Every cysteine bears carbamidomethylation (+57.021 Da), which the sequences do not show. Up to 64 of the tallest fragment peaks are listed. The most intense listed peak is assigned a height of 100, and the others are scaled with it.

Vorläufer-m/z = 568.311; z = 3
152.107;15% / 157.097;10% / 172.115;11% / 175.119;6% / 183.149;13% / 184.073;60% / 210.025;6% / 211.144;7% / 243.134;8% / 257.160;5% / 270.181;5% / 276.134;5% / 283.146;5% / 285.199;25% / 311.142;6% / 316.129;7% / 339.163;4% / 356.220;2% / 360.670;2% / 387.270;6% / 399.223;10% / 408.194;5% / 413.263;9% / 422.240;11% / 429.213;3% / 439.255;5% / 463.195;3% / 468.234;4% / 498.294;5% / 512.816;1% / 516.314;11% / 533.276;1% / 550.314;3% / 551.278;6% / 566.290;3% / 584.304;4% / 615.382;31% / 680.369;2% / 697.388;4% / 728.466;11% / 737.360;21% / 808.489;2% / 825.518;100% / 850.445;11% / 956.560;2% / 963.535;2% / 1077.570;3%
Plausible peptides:
1. (carb)-IIEVQNLIWEFQK (probable)
Modified residues: carbamylation on the N-terminus
Intensity explained: 19%
Backbone bonds with an ion: 10 of 12
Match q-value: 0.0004
Source protein: Leucine-rich repeat-containing protein DDB_G0290503 isoform X1 (LOC106569441, A0ABM3CUI0)
Organism: Salmo salar
Stretches of unproven order: F11-K13
Marked peaks:
| m/z | ion |
|---|---|
| 157.097 | b1 |
| 257.160 | y2-18 |
| 270.181 | b2 |
| 360.670 | y5-17^2+ |
| 399.223 | b3 |
| 422.240 | y3 |
| 498.294 | b4 |
| 533.276 | y4-18 |
| 551.278 | y4 |
| 737.360 | y5 |
| 850.445 | y6 |
| 963.535 | y7 |
| 1077.570 | y8 |

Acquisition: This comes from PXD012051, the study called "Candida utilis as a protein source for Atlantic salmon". Sample from Salmo salar. The sample: material: blood plasma. Cleaved with trypsin. Data were collected on Q Exactive.